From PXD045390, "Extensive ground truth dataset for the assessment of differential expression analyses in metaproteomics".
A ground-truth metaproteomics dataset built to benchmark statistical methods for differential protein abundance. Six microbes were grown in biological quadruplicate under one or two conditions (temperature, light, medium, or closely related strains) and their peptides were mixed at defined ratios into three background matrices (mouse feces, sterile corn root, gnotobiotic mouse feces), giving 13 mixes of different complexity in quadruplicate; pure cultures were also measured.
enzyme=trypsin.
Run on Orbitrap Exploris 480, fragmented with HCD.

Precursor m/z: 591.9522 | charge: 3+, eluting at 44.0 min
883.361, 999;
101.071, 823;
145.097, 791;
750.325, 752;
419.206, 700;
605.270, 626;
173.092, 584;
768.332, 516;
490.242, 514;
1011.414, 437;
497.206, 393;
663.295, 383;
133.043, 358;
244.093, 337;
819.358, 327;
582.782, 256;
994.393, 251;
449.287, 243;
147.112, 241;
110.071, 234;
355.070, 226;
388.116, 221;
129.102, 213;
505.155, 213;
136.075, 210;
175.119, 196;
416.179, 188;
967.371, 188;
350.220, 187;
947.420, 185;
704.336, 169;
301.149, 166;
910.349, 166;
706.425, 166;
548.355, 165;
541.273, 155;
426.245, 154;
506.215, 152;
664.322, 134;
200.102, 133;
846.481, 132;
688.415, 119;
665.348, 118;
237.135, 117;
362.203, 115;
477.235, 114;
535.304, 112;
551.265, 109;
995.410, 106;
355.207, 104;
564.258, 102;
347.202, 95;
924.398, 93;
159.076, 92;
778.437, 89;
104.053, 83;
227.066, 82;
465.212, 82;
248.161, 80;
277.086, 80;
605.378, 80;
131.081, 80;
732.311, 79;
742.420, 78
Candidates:
#1 IVHVVGTTGC[+57.0215]SADDNTK | confident
PTMs: carbamidomethylation on C10; Theoretical neutral mass: 1772.8363 Da; Error: -0.9 ppm; Cleavages seen: 13 of 16; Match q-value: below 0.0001; Order not shown by the fragments: I1-H3, A12-D13
Interpreted peaks:
883.361, 999 = ?;
101.071, 823 = ?;
145.097, 791 = ?;
750.325, 752 = y7;
419.206, 700 = ?;
605.270, 626 = ?;
173.092, 584 = y3-NH3²⁺;
768.332, 516 = ?;
490.242, 514 = ?;
1011.414, 437 = ?;
497.206, 393 = ?;
663.295, 383 = y6;
133.043, 358 = imm(C(cam));
244.093, 337 = ?;
819.358, 327 = ?;
582.782, 256 = ?;
994.393, 251 = ?;
449.287, 243 = b4;
147.112, 241 = y1;
110.071, 234 = imm(H);
355.070, 226 = ?;
388.116, 221 = ?;
129.102, 213 = y1-H2O;
505.155, 213 = ?;
136.075, 210 = ?;
175.119, 196 = ?;
416.179, 188 = ?;
967.371, 188 = y9;
350.220, 187 = b3;
947.420, 185 = ?;
704.336, 169 = ?;
301.149, 166 = ?;
910.349, 166 = y8;
706.425, 166 = b7;
548.355, 165 = b5;
541.273, 155 = ?;
426.245, 154 = ?;
506.215, 152 = ?;
664.322, 134 = ?;
200.102, 133 = ?;
846.481, 132 = b9-H2O;
688.415, 119 = b7-H2O;
665.348, 118 = ?;
237.135, 117 = ?;
362.203, 115 = y3;
477.235, 114 = y4;
535.304, 112 = ?;
551.265, 109 = ?;
995.410, 106 = ?;
355.207, 104 = ?;
564.258, 102 = ?;
347.202, 95 = ?;
924.398, 93 = ?;
159.076, 92 = ?;
778.437, 89 = ?;
104.053, 83 = ?;
227.066, 82 = ?;
465.212, 82 = ?;
248.161, 80 = y2;
277.086, 80 = ?;
605.378, 80 = b6;
131.081, 80 = ?;
732.311, 79 = y7-H2O;
742.420, 78 = ?
Probably co-isolated: TAQDYDAPM[+15.9949]R/2 at m/z 592.26, with y1 175.119, b3 301.149, b4 416.179, y3 419.206, y4 490.242, y5 605.270, y6 768.332, y7 883.361, y8 1011.414